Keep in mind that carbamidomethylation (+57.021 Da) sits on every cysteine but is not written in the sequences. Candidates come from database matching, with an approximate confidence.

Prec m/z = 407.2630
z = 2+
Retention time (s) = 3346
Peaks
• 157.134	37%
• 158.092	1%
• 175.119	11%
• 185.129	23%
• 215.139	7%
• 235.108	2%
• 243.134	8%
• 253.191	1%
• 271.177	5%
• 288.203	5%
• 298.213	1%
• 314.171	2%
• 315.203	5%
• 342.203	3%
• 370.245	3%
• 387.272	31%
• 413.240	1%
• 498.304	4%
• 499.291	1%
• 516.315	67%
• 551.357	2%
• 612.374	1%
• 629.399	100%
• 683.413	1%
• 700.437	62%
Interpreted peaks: {"a2": 157.134, "y1-17": 158.092, "y1": 175.119, "b2": 185.129, "IE-28 internal": 215.139, "IE internal": 243.134, "y2-17": 271.177, "y2": 288.203, "b3": 298.213, "AIE internal": 314.171, "y5^2+": 315.203, "IEV internal": 342.203, "y3-17": 370.245, "y3": 387.272, "AIEV internal": 413.240, "y4-18": 498.304, "y4-17": 499.291, "y4": 516.315, "y5-17": 612.374, "y5": 629.399, "y6-17": 683.413, "y6": 700.437}
Putative peptide: LAIEVLR - confident
PTMs: none; Explained intensity: 99%; Backbone bonds with an ion: 6 of 6; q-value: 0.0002; Protein: Rubrerythrin diiron-binding domain-containing protein (cbdbA113, A0A916KLN1); Position in protein: 51-57; Order taken from the database: none

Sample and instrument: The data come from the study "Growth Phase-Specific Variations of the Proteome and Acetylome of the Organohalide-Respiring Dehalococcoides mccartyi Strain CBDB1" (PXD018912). The sample was taken from Dehalococcoides mccartyi CBDB1. The sample: strain: CBDB1; material: cells; medium: carbonate-buffered synthetic medium with acetate, hydrogen and 1,2,3-trichlorobenzene. The proteins underwent trypsin digestion.